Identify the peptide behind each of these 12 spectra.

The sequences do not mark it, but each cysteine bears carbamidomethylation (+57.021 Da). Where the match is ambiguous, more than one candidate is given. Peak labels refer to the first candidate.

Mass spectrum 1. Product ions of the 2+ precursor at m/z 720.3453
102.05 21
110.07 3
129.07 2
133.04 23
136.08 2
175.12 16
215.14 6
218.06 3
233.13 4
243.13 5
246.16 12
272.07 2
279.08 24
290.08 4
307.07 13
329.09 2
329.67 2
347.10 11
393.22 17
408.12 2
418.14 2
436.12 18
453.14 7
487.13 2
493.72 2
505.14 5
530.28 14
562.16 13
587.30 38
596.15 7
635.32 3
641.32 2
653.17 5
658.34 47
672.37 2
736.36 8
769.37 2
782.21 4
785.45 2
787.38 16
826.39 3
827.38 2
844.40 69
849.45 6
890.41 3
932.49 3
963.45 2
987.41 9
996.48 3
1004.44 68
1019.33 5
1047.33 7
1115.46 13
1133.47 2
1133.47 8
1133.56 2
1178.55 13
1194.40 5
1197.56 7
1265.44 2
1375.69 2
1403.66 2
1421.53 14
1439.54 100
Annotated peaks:
y1 175.12
y5 635.32
y6 736.36
y7 849.45
y8 996.48
y10 1197.56
b2 243.13
y6-CH4SO 672.37
y7-CH4SO 785.45
y8-CH4SO 932.49
y10-CH4SO 1133.56
a2 215.14
imm E 102.05
Match: IESNM[+15.9949]LTEM[+15.9949]ALR
Estimated probability: 90%

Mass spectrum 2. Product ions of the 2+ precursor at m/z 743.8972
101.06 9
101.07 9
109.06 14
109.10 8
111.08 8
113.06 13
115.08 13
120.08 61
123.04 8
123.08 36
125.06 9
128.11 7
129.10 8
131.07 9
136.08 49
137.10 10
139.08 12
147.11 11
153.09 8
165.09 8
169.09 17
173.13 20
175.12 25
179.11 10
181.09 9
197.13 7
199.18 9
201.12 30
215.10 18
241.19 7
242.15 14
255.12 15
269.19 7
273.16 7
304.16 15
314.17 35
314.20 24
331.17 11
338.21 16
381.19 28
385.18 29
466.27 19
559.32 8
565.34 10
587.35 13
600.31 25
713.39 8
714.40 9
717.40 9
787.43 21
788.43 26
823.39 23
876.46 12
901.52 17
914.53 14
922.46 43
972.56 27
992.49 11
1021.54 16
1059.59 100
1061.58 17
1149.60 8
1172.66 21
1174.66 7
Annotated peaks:
y1 175.12
y2 304.16
y6 823.39
y7 922.46
y8 1021.54
y9 1149.60
b3 338.21
b4 466.27
b5 565.34
a2 197.13
imm Q 101.07
imm Y 136.08
Match: [-17.0265]-QIIQVVQYLDER
Estimated probability: 99%

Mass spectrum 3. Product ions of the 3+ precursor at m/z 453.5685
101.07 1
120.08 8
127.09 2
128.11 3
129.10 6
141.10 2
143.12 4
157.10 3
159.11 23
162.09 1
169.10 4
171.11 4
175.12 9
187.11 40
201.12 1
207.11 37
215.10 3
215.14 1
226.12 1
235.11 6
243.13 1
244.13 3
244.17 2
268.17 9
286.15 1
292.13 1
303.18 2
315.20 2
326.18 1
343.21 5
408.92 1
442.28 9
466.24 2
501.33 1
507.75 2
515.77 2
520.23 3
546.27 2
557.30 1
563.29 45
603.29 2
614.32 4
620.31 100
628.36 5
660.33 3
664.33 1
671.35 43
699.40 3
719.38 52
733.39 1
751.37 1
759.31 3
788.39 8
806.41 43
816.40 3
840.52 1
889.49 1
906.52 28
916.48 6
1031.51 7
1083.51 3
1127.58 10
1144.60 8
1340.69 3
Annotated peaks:
y1 175.12
y2 303.18
y5 660.33
y6 788.39
y7 916.48
y8 1031.51
y9 1144.60
b2 215.10
y2-NH3 286.15
y8-NH3^2 507.75
a2 187.11
imm Q 101.07
Match: DVIDKQEDLQR
Estimated probability: 99%

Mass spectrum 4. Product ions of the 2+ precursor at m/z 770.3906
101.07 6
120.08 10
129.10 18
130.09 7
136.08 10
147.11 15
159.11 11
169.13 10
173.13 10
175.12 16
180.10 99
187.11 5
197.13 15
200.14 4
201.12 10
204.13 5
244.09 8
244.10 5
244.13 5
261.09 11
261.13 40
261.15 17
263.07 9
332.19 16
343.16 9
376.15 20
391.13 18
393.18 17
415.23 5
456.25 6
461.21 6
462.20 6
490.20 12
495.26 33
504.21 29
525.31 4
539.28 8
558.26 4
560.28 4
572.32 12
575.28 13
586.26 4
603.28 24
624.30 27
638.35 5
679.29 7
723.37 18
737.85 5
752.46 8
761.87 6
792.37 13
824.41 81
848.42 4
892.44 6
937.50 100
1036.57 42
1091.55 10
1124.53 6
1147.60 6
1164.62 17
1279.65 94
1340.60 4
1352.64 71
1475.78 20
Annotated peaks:
y1 147.11
y2 261.15
y3 332.19
y4 495.26
y5 624.30
y6 723.37
y7 824.41
y8 937.50
y9 1036.57
y10 1164.62
y11 1279.65
b2 261.13
b3 376.15
b4 504.21
b5 603.28
y1-H2O 129.10
y1-NH3 130.09
y2-NH3 244.13
y10-NH3 1147.60
b2-CH4SO 197.13
b5-CH4SO 539.28
b5-NH3 586.26
a5 575.28
p-NH3^2 761.87
TV-CO internal 173.13
TV internal 201.12
DQ internal 244.09
M[+15.9949]D internal 263.07
DQV internal 343.16
M[+15.9949]DQ internal 391.13
DQVI internal 456.25
M[+15.9949]DQV internal 490.20
imm Q 101.07
imm Y 136.08
Match: LM[+15.9949]DQVITVEYANK
Estimated probability: 99%

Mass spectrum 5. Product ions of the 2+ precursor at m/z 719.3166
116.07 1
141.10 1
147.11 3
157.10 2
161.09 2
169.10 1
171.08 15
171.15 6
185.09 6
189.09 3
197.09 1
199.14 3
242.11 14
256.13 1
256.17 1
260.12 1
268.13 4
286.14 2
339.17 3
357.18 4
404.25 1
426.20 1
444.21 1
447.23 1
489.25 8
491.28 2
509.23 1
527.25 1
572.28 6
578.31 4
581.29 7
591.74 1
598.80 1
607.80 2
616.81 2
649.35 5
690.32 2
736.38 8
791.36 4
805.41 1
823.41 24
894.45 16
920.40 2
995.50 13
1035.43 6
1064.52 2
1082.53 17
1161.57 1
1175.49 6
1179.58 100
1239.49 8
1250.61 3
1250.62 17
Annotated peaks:
y4 447.23
y6 690.32
y7 791.36
y8 920.40
y9 1035.43
y10^2 591.74
y11 1239.49
b2 199.14
b3 256.17
y11-CH4SO 1175.49
a2 171.15
Match: VVGM[+15.9949]DETNEANSR
Estimated probability: 90%

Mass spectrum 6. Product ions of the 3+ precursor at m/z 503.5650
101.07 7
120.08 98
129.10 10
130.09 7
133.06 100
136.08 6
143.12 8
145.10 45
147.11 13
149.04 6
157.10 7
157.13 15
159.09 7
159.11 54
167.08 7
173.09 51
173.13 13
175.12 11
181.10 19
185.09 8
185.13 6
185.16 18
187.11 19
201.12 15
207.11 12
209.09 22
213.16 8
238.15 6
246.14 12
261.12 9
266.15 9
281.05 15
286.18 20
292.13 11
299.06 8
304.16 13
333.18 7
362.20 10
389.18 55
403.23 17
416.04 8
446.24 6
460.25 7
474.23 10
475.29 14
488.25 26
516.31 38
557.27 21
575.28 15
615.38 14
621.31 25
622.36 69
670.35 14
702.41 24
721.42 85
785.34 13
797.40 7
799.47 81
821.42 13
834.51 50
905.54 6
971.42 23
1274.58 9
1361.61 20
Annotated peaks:
y1 147.11
y6 785.34
y7 971.42
y10 1274.58
y11 1361.61
b3 292.13
y1-H2O 129.10
y1-NH3 130.09
a2 207.11
imm F 120.08
imm W 159.09
Match: FSGFVWHENEEK
Estimated probability: 99%

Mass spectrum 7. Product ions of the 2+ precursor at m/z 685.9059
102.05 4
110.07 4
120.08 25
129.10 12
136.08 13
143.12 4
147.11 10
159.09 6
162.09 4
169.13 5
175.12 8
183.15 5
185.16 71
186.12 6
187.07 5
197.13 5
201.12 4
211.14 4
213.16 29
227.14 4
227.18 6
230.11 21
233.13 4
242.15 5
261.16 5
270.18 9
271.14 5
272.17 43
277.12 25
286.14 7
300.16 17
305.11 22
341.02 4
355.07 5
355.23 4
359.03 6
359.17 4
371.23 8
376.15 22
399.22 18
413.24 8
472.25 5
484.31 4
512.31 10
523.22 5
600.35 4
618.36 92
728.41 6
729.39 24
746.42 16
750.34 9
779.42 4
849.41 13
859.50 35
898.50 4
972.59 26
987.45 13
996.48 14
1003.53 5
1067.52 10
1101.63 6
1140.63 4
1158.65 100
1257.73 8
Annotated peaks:
y1 147.11
y6 618.36
y7 746.42
y8 859.50
y9 972.59
y10 1101.63
y11 1158.65
y12 1257.73
b2 213.16
b3 270.18
b4 399.22
b5 512.31
y1-H2O 129.10
y7-NH3 729.39
a2 185.16
a4 371.23
a5 484.31
GE internal 187.07
LL internal 227.18
LQ internal 242.15
FL internal 261.16
VGE internal 286.14
GEL internal 300.16
PGGF internal 359.17
GELL internal 413.24
PGGFL internal 472.25
imm E 102.05
imm F 120.08
Match: IVGELLQPGGFLK
Estimated probability: 99%

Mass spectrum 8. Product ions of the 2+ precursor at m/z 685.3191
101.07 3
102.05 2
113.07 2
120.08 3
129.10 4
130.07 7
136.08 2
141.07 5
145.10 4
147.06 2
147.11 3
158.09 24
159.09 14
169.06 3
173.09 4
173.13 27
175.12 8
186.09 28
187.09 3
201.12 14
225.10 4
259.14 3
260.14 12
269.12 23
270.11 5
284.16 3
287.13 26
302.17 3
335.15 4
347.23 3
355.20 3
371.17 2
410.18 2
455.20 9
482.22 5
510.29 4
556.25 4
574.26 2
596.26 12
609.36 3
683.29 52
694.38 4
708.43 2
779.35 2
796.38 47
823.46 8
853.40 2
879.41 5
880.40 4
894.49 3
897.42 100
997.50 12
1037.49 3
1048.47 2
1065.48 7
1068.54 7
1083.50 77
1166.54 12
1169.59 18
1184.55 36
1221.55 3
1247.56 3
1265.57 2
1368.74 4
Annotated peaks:
y1 175.12
y2 335.15
y3 482.22
y4 596.26
y5 683.29
y6 796.38
y7 897.42
y8 1083.50
y9 1184.55
b2 186.09
b3 287.13
b5 574.26
y6-NH3 779.35
y7-H2O 879.41
y7-NH3 880.40
y8-H2O 1065.48
y9-H2O 1166.54
b2-NH3 169.06
b3-H2O 269.12
b3-NH3 270.11
b4-H2O 455.20
b5-H2O 556.25
a2 158.09
a3 259.14
AT-CO internal 145.10
AT internal 173.09
LS-CO internal 173.13
LS internal 201.12
TLS internal 302.17
imm F 120.08
imm W 159.09
Match: NATWTLSNFCR
Estimated probability: 99%

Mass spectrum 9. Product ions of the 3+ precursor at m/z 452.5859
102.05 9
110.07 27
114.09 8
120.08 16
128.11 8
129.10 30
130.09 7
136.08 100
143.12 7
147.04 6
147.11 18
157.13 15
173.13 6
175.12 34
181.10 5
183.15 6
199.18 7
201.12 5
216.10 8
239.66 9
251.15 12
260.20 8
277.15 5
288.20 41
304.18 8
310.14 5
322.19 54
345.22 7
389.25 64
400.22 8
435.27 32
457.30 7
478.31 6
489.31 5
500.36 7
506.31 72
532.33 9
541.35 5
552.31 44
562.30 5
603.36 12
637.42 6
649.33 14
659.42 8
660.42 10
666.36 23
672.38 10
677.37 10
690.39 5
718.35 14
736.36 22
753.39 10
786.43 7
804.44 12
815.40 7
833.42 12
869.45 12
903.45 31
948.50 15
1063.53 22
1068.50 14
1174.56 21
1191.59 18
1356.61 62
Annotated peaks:
y1 175.12
y2 288.20
y3 389.25
y4 552.31
y5 666.36
y6 753.39
b3 322.19
b4 435.27
b5 506.31
b6 603.36
b7 690.39
b8 804.44
y5-NH3 649.33
y6-NH3 736.36
y7-NH3 833.42
b3-H2O 304.18
b7-H2O 672.38
b8-H2O 786.43
a2 157.13
a5 478.31
IH internal 251.15
imm H 110.07
imm Y 136.08
Match: AIHLAPSNYTLR
Estimated probability: 99%

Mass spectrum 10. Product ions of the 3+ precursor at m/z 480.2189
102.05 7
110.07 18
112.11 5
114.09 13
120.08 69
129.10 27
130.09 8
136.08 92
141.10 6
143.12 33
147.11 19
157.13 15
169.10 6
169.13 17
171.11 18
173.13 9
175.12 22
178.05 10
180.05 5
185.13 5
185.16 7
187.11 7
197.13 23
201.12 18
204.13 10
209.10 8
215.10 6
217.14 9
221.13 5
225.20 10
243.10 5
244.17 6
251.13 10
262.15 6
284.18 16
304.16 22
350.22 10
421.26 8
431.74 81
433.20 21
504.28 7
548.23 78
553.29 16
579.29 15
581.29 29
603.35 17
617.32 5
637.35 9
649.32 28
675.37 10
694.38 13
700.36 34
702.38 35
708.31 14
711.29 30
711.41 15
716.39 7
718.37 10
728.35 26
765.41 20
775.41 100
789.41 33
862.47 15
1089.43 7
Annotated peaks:
y1 175.12
y2 304.16
y3 433.20
y4 548.23
y5 711.29
y8 1089.43
b3 350.22
b4 421.26
b5 581.29
b6 728.35
a2 185.16
a5 553.29
a6 700.36
imm E 102.05
imm H 110.07
imm F 120.08
imm Y 136.08
Match: IVHACFYDEER
Estimated probability: 99%

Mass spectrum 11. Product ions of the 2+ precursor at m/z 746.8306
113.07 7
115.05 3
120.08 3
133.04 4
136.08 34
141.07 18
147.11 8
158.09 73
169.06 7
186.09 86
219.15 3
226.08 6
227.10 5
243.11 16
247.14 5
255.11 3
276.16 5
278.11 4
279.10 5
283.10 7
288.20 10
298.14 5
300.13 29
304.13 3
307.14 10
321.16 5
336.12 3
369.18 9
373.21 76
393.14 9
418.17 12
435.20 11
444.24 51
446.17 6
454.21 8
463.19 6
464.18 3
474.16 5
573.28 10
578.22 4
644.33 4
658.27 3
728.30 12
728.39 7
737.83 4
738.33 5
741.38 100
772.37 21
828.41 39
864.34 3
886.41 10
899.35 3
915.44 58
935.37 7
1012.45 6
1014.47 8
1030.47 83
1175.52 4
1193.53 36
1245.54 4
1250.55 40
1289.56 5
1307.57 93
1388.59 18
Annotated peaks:
y1 147.11
y2 276.16
y3 373.21
y4 444.24
y5 573.28
y6 644.33
y7 741.38
y8 828.41
y9 915.44
y10 1030.47
y11 1193.53
y12 1250.55
y13 1307.57
b2 186.09
b3 243.11
b4 300.13
b5 463.19
b6 578.22
y10-H2O 1012.45
y11-H2O 1175.52
y13-H2O 1289.56
b2-NH3 169.06
b3-NH3 226.08
b4-NH3 283.10
b5-NH3 446.17
a2 158.09
a5 435.20
p-H2O^2 737.83
GG internal 115.05
PE internal 227.10
GGY internal 278.11
YD internal 279.10
PAE internal 298.14
GYD internal 336.12
PAEA internal 369.18
GGYD internal 393.14
imm Y 136.08
Match: NAGGYDSSPAEAPEK
Estimated probability: 99%

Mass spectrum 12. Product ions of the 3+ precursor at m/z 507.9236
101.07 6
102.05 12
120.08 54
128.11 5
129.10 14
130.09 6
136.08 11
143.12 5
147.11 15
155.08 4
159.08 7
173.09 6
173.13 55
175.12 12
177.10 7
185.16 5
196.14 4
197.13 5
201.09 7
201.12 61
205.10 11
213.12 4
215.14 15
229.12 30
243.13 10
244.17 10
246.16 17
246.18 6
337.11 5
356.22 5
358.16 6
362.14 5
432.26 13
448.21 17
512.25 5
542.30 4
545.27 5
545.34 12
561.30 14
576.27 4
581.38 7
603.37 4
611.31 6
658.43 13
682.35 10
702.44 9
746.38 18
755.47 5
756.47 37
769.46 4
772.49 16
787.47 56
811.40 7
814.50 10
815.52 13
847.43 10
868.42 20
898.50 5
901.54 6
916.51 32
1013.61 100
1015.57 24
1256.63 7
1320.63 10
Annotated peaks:
y1 175.12
y2 246.16
y4 448.21
y5 561.30
y7 746.38
y8 847.43
b2 201.12
y10-H2O^2 545.27
a2 173.13
VDM[+15.9949] internal 362.14
imm Q 101.07
Match: TVVDM[+15.9949]ITGQLSDAR
Estimated probability: 99%

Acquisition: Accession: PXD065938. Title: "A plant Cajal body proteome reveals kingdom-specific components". Sample species: Nicotiana benthamiana. The protein sample was treated with trypsin for digestion. These are deconvoluted peaks, so an ion of higher charge, the precursor included, can appear at its 1+ m/z.